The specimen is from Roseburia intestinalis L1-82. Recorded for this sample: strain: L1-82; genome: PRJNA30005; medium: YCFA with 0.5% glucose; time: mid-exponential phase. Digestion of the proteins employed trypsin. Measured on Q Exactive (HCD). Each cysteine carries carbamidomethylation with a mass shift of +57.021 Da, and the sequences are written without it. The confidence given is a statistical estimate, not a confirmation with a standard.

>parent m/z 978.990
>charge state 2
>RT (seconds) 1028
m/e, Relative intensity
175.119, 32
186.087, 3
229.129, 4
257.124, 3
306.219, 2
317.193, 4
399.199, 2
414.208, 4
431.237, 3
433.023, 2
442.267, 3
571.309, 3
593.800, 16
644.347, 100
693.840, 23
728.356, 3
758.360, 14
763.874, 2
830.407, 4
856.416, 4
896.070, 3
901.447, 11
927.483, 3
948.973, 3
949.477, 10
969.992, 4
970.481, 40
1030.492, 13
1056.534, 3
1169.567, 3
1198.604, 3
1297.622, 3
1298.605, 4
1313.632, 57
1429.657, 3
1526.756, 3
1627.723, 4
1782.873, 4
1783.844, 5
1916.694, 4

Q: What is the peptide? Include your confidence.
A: LAKEEAEREAADAAANAAR (very high, 99%)

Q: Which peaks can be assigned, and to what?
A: 175.119 (y1), 317.193 (y3), 431.237 (y4), 644.347 (y7), 830.407 (y9), 901.447 (y10), 1030.492 (y11), 593.800 (y12++), 693.840 (y14++), 758.360 (y15++), 442.267 (b4), 571.309 (b5), 927.483 (b8), 1056.534 (b9), 1198.604 (b11), 1313.632 (b12), 728.356 (b14++), 1526.756 (b15), 763.874 (b15++), 856.416 (b17++), 1782.873 (b18), 229.129 (y2-NH3), 414.208 (y4-NH3), 1169.567 (y12-NH3), 1297.622 (y13-H2O), 1298.605 (y13-NH3), 1627.723 (y16-NH3), 969.992 (precursor-H2O++), 970.481 (precursor-NH3++), 186.087 (AN internal), 257.124 (AAN internal)

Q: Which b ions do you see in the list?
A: b4, b5, b8, b9, b11, b12, b14, b15, b17 and b18.

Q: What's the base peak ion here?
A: You are looking at y7 at m/z 644.347, which corresponds to the last 7 residues (AAANAAR), charge 1+.